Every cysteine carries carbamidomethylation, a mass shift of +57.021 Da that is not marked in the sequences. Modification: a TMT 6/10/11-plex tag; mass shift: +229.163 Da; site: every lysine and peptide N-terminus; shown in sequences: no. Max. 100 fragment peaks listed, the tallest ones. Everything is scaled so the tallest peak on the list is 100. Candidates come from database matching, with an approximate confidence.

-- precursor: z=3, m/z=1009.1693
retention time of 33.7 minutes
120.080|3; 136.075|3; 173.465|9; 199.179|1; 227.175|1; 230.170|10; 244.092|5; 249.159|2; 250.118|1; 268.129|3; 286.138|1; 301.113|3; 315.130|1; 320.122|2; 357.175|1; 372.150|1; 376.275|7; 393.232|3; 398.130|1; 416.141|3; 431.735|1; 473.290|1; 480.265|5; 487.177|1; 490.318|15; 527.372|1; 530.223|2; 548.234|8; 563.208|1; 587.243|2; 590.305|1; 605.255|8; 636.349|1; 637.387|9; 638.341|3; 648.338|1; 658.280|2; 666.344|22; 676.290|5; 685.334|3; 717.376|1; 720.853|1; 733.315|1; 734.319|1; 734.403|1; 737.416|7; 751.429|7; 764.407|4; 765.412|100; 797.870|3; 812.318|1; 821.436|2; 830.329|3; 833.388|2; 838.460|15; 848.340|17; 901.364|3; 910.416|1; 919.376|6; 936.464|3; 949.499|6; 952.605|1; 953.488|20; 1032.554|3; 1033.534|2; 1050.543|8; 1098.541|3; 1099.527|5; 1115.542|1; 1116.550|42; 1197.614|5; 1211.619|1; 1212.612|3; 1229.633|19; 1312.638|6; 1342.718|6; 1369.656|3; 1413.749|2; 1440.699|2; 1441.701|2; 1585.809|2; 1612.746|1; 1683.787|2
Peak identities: {"120.08": "Imm-F", "136.08": "Imm-Y", "199.18": "int(LI-CO)", "227.18": "int(LI)", "230.17": "whole tag", "244.09": "int(N[Deamidated]GA)", "268.13": "int(PST-H2O)", "286.14": "int(PST)", "301.11": "int(N[Deamidated]GAG)", "315.13": "int(AGDA)", "320.12": "int(FN[Deamidated]G)", "357.18": "int(GDAL)", "376.28": "y(1)", "393.23": "b(1)", "473.29": "y(2)-NH3", "480.27": "b(2)", "490.32": "y(2)", "548.23": "int(PSTFN[Deamidated])", "605.26": "int(PSTFN[Deamidated]G)", "637.39": "y(3)", "648.34": "b(3)-H2O", "666.34": "b(3)", "734.40": "y(4)-NH3", "737.42": "a(4)", "751.43": "y(4)", "765.41": "b(4)", "821.44": "y(5)-NH3", "838.46": "y(5)", "936.46": "y(6)-NH3", "949.50": "b(6)", "953.49": "y(6)", "1050.54": "b(7)", "1098.54": "y(7)-H2O", "1099.53": "y(7)-NH3", "1116.55": "y(7)", "1197.61": "b(8)", "1211.62": "y(8)-H2O", "1212.61": "y(8)-NH3", "1229.63": "y(8)", "1312.64": "b(9)", "1342.72": "y(9)", "1369.66": "b(10)", "1413.75": "y(10)", "1440.70": "b(11)", "1441.70": "b(11) isotope", "1585.81": "y(12)", "1612.75": "b(13)", "1683.79": "b(14)"}
Peptide: YSWVPSTFN[Deamidated]GAGDALIYDSNFNK
Probability: 0.99
Mods: deamidation on N9
Calculated mass: 3024.4911 Da
Precursor mass error: -1.7 ppm
Share of listed intensity explained: 80%
Bonds covered: 20 of 22
Protein match: Beta-xylanase (CTHT_0050050, G0SBF1)
Residues: 304-326
Species: Chaetomium thermophilum
Residues whose order the peaks leave open: P5-S6, G12-D13

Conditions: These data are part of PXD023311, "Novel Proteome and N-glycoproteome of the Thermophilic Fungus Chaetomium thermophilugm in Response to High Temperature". This sample is of Thermochaetoides thermophila origin. Conditions of this sample: strain: CGMCC 3.17990; material: mycelium; medium: CCM medium; time: 3 days growth; temperature: 30, 50 and 55 °C mixed in one TMT set; fraction: 6. Proteolytic enzyme: trypsin. These are HCD spectra acquired on Q Exactive Plus.